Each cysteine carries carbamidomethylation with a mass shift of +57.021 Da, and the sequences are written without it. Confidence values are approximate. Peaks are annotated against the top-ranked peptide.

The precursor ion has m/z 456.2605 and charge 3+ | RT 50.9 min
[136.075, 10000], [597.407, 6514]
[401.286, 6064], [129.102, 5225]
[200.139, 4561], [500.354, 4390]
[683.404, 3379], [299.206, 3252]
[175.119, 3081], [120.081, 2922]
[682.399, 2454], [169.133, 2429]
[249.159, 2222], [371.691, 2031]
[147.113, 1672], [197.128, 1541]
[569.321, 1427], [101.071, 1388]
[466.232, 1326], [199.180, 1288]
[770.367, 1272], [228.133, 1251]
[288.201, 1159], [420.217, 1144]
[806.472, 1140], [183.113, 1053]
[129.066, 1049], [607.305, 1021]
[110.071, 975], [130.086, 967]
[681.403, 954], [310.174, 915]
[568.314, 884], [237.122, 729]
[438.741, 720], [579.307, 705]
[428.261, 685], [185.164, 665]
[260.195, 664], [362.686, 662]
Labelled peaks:
m/z 175.119: y1 +R
m/z 288.201: y2 +I
m/z 401.286: y3 +L
m/z 500.354: y4 +V
m/z 597.407: y5 +P
m/z 299.206: y5^2
m/z 607.305: b5
m/z 770.367: b6 +Y
m/z 249.159: a2
m/z 579.307: a5
m/z 169.133: internal-PV-CO
m/z 197.128: internal-PV
m/z 136.075: imm. Y
Top candidate: YLKDSYPVLIR
Confidence in the match: 99%
Precursor mass error: -4.4 ppm | Explained intensity: 51% | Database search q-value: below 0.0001 | Species: Nasonia vitripennis | Measured neutral mass: 1365.760 Da

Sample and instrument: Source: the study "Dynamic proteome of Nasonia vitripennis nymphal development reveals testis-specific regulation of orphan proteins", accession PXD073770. Sample organism: Nasonia vitripennis. The peptides result from digestion with trypsin. Note that the instrument was Q Exactive HF.